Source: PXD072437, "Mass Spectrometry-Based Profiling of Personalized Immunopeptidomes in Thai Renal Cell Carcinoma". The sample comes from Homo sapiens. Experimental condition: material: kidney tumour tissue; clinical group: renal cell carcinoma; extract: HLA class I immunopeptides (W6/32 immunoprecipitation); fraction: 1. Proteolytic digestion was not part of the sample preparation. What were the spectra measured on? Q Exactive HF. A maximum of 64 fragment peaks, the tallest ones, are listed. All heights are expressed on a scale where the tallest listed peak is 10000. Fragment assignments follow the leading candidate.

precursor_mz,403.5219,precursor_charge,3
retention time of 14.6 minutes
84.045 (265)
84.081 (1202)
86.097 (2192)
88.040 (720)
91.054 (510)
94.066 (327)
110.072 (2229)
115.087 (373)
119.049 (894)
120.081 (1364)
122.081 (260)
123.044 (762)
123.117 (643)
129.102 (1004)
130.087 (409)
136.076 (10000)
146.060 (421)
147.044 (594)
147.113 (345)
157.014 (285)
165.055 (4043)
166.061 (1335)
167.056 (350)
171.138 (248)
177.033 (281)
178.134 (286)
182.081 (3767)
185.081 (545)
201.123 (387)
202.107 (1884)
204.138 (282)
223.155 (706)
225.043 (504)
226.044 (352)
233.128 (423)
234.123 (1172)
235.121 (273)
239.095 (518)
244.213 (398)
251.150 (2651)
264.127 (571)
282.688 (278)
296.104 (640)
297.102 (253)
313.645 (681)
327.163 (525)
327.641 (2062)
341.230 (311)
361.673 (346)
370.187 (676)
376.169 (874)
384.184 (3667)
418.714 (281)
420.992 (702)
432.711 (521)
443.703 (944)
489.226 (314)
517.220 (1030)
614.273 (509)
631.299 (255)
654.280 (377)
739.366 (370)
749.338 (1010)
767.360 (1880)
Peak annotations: 182.081 = y_1; 251.150 = b_2; 327.163 = b_5++; 767.360 = b_6; 384.184 = b_6++; 432.711 = b_7++; 223.155 = a_2; 739.366 = a_6; 517.220 = MDRN internal; 86.097 = imm L/I; 88.040 = imm D; 110.072 = imm H; 136.076 = imm Y
Leading candidate: LHMDRNPYY, probability 0.99
Modifications: none; Molecular formula: C54H77N15O15S; Precursor error: -0.5 ppm; Intensity explained: 47%; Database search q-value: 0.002; Measured neutral mass: 1207.544 Da; Order taken from the database: L1-H2, M3-R5